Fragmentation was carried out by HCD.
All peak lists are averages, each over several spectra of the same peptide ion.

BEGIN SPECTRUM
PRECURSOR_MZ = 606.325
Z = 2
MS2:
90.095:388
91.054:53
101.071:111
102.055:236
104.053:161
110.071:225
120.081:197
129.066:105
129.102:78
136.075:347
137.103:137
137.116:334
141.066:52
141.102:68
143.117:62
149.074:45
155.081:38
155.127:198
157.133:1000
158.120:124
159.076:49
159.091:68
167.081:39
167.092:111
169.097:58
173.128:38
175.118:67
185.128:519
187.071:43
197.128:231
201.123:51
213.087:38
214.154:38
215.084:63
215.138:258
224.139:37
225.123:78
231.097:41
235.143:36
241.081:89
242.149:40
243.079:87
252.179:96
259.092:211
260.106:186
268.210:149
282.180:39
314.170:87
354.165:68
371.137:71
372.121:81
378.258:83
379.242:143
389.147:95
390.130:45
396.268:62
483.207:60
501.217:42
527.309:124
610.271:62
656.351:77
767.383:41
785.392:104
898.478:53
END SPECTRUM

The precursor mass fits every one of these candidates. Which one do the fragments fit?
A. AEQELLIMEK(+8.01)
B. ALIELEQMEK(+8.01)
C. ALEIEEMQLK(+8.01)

Answer: C (ALEIEEMQLK(+8.01)).

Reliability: 99%
Fragment matches: 101.07 -> imm. Q, 102.06 -> imm. E, 104.05 -> imm. M, 137.12 -> y1-H2O, 155.13 -> y1, 157.13 -> a2, 185.13 -> b2, 268.21 -> y2, 314.17 -> b3, 371.14 -> internal EMQ-H2O, 372.12 -> internal EEM-H2O, 378.26 -> y3-H2O, 379.24 -> y3-NH3, 389.15 -> internal EMQ, 390.13 -> internal EEM, 396.27 -> y3, 501.22 -> internal EIEE, 527.31 -> y4, 656.35 -> y5, 767.38 -> y6-H2O, 785.39 -> y6, 898.48 -> y7